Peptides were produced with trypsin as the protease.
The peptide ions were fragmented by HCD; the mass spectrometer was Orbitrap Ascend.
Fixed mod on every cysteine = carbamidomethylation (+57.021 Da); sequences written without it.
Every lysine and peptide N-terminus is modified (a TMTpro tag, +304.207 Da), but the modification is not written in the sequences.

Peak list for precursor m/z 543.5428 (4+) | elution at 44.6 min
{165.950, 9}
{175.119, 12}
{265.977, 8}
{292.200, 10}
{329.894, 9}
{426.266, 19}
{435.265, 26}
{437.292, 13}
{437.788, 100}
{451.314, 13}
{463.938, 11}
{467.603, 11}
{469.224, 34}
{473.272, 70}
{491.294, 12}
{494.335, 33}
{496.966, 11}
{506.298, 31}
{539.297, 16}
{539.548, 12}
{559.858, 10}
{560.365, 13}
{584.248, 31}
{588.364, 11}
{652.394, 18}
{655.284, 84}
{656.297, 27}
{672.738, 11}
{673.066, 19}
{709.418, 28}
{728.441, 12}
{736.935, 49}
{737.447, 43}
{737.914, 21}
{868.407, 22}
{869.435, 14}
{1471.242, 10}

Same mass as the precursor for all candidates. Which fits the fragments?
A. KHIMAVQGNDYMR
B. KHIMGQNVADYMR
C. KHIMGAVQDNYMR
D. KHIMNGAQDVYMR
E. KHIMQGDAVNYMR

Option B: KHIMGQNVADYMR. Matched b and y fragment ions: 9 for A, 16 for B, 9 for C, 8 for D and 10 for E.

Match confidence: 0.99
Labelled peaks: 175.119 [y1], 292.200 [b2^3], 329.894 [b3^3], 435.265 [b6^3], 437.788 [b2^2], 469.224 [y3], 473.272 [b7^3], 494.335 [b3^2], 506.298 [b8^3], 539.297 [p-NH3^4], 539.548 [p-NH3^4 M+1], 559.858 [b4^2], 584.248 [y4], 588.364 [b5^2], 652.394 [b6^2], 655.284 [y5], 709.418 [b7^2], 868.407 [y7]